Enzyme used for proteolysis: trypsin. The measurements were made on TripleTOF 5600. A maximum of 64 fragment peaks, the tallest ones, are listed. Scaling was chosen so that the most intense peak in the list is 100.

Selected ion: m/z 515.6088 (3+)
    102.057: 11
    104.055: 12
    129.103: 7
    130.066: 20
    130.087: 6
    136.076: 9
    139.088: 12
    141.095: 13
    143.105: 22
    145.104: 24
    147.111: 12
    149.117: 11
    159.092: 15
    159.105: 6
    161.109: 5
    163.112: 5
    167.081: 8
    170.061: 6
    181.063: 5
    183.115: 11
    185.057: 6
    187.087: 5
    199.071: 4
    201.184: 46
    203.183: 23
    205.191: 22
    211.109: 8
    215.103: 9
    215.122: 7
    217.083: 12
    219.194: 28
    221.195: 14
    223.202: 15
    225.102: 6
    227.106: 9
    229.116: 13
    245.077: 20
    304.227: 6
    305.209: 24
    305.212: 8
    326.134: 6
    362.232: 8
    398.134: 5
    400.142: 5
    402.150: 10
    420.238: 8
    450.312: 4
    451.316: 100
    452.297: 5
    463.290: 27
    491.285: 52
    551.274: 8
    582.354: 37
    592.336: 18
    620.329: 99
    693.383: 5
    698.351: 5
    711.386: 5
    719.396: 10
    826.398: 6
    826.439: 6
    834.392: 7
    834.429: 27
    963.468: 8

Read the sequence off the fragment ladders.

The precursor ion at m/z 515.6088 carries charge 3+, so its neutral mass is 1543.805 Da.

y ions in order from the C-terminus, measured from water plus a proton (19.018):
y1 451.316: +432.298 = K(+304.21)
y2 582.354: +131.038 = M
y3 711.386: +129.032 = E
From the last y ion up to MH+: 833.43 = a gap of unknown composition

b ions read from the N-terminal end; the starting point is a proton (1.007):
b1 491.285: +490.278 = W with the terminal +304.21
b2 620.329: +129.044 = E
b3 719.396: +99.067 = V
b4 834.429: +115.033 = D
b5 963.468: +129.039 = E
MH+ minus water minus the last b ion: 563.33 = a gap that may be K(+304.21) + M (this step gives no order)

Peptide: (+304.21)-WEVDEMK(+304.21) | calculated mass: 1543.817 Da.

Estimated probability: 99%
Peak annotations: imm(M) (104.06) | imm(W) (159.09) | internal VD (215.10) | internal EV (229.12) | internal DE (245.08) | cleaved tag (305.21) | y1 (451.32) | a1 (463.29) | b1 (491.29) | y2 (582.35) | a2 (592.34) | b2 (620.33) | y3-H2O (693.38) | y3 (711.39) | b3 (719.40) | b4 (834.43) | b5 (963.47)